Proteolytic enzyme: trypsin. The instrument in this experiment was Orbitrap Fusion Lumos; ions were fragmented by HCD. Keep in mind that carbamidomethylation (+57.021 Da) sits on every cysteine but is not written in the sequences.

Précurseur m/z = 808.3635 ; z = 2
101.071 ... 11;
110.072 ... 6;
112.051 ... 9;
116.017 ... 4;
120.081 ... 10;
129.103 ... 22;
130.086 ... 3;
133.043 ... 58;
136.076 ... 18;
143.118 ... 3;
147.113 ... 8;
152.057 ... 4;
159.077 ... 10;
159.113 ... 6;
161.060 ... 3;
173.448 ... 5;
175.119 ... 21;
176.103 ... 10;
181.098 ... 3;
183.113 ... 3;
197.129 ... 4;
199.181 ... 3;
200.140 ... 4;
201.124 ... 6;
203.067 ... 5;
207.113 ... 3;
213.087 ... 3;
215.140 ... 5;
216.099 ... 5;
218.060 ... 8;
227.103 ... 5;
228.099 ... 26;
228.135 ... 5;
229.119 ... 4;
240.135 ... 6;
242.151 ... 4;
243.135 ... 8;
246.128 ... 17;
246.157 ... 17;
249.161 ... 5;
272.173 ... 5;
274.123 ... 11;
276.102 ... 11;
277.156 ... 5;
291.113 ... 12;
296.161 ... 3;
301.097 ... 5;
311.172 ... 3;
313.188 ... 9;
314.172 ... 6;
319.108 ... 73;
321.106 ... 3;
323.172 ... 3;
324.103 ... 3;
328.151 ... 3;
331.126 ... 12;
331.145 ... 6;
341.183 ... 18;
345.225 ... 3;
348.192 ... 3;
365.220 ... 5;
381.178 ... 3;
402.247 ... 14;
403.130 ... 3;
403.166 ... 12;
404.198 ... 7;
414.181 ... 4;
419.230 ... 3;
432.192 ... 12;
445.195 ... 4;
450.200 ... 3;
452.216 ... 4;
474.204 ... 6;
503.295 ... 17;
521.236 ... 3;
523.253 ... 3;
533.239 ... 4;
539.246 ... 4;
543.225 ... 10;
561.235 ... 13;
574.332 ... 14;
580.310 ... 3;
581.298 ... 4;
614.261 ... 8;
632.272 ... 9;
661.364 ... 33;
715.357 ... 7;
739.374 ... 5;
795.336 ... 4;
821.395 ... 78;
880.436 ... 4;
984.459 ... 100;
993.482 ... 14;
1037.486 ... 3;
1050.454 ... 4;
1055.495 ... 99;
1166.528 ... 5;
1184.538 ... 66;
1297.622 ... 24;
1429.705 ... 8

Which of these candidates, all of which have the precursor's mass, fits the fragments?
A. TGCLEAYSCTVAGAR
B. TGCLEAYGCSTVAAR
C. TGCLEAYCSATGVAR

Answer: C, TGCLEAYCSATGVAR. Matched b and y ions stand at 14 for A, 13 for B and 18 for C.

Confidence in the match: 99%
Matched peaks: 133.043 [C(cam) immonium]; 136.076 [Y immonium]; 159.077 [b2]; 175.119 [y1]; 215.140 [internal LE-28]; 218.060 [internal GC]; 228.135 [internal GVA]; 243.135 [internal LE]; 246.128 [internal CL-28]; 246.157 [y2]; 274.123 [internal CL]; 291.113 [a3]; 296.161 [internal LEA-18]; 301.097 [b3-18]; 314.172 [internal LEA]; 319.108 [b3]; 324.103 [internal YC]; 331.145 [internal GCL]; 345.225 [y3]; 402.247 [y4]; 403.166 [internal CLE]; 404.198 [a4]; 414.181 [b4-18]; 432.192 [b4]; 474.204 [internal CLEA]; 503.295 [y5]; 533.239 [a5]; 543.225 [b5-18]; 561.235 [b5]; 574.332 [y6]; 614.261 [b6-18]; 632.272 [b6]; 661.364 [y7]; 795.336 [b7]; 821.395 [y8]; 984.459 [y9]; 1037.486 [y10-18]; 1055.495 [y10]; 1166.528 [y11-18]; 1184.538 [y11]; 1297.622 [y12]